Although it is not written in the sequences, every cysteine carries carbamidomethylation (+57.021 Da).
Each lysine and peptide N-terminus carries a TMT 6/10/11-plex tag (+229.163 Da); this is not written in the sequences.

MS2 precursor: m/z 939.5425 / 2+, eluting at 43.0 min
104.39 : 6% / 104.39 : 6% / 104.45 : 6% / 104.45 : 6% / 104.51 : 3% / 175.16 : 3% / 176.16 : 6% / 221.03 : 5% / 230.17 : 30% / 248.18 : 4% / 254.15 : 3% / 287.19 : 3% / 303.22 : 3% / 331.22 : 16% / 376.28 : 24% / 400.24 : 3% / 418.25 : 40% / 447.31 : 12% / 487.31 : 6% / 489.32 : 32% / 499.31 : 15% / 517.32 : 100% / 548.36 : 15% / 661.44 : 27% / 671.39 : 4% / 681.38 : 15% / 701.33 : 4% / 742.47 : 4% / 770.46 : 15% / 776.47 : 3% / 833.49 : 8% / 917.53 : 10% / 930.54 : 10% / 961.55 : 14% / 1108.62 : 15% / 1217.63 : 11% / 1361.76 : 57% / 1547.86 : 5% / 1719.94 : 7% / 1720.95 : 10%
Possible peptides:
  TSVPGVFGAGDITAK 99%
Modifications: only the fixed ones | Chemical formula: C79[13C]8H142N18[15N]2O25 | Theoretical neutral mass: 1877.0664 Da | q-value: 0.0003
Labelled peaks: 376.28 y_1 | 447.31 y_2 | 548.36 y_3 | 661.44 y_4 | 776.47 y_5 | 833.49 y_6 | 961.55 y_8 | 1108.62 y_9 | 1361.76 y_12 | 681.38 y_12²⁺ | 1547.86 y_14 | 331.22 b_1 | 418.25 b_2 | 517.32 b_3 | 671.39 b_5 | 770.46 b_6 | 917.53 b_7 | 1217.63 b_11 | 400.24 b_2-H2O | 499.31 b_3-H2O | 303.22 a_1 | 489.32 a_3 | 742.47 a_6 | 930.54 parent-H2O²⁺ | 254.15 internal VPG | 230.17 cleaved tag

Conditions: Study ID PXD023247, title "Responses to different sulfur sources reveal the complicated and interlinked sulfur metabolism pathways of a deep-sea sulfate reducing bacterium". Derived from Oceanidesulfovibrio marinus. Sample details: run type: fraction series; strain: CS1; material: cells. Digestion: trypsin. Acquisition: HCD on Q Exactive Plus.